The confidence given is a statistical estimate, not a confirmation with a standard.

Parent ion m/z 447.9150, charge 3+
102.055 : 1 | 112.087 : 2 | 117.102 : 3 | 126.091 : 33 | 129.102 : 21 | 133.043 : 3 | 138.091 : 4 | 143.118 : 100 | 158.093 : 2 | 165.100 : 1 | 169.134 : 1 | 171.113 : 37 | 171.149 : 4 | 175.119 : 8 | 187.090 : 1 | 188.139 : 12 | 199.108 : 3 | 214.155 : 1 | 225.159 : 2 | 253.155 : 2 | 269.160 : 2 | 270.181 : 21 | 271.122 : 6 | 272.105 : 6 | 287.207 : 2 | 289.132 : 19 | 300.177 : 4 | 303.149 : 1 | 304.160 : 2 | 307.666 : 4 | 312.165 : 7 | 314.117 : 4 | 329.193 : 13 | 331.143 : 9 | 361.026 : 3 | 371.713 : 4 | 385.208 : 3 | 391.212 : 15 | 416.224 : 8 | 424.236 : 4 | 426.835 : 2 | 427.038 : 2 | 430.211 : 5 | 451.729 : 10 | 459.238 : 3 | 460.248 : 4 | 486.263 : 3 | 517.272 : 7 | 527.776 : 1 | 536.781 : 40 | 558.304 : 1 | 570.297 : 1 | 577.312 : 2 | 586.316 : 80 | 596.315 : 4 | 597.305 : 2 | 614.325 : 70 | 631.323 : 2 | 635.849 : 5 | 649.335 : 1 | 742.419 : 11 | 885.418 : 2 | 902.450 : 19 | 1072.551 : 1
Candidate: AVVK(+42.01)C(+57.02)KPTSPGR 90%
PTMs: acetylation on K4 and carbamidomethylation on C5
Molecular formula: C57H100N18O17S
Precursor error: -0.2 ppm
Bond coverage: 10 of 11
Neutral mass: 1340.723 Da
Stretches of unproven order: P10-G11
Annotated peaks:
mz,ion
112.087,Imm-R-NH3
126.091,Imm-K(ac)-NH3
133.043,Imm-C(cam)
143.118,a2
158.093,y1-NH3
165.100,y3++
171.113,b2
175.119,y1
199.108,int. PT
270.181,b3
289.132,int. C(+57.02)K
303.149,int. K(+42.01)C(+57.02)-CO
307.666,y6++
312.165,y3-NH3
329.193,y3
331.143,int. K(+42.01)C(+57.02)
371.713,y7++
391.212,y10+++
416.224,y4
424.236,y11+++
430.211,int. VK(+42.01)C(+57.02)
451.729,y8++
459.238,int. K(+42.01)C(+57.02)K
517.272,y5
527.776,y9-H2O++
536.781,y9++
558.304,int. VK(+42.01)C(+57.02)K
577.312,y10-H2O++
586.316,y10++
596.315,y6-H2O
614.325,y6
635.849,y11++
742.419,y7
885.418,y8-NH3
902.450,y8
1072.551,y9

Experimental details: Sample details: method: data-dependent acquisition. Protease used: trypsin. Precursor fragmentation: HCD.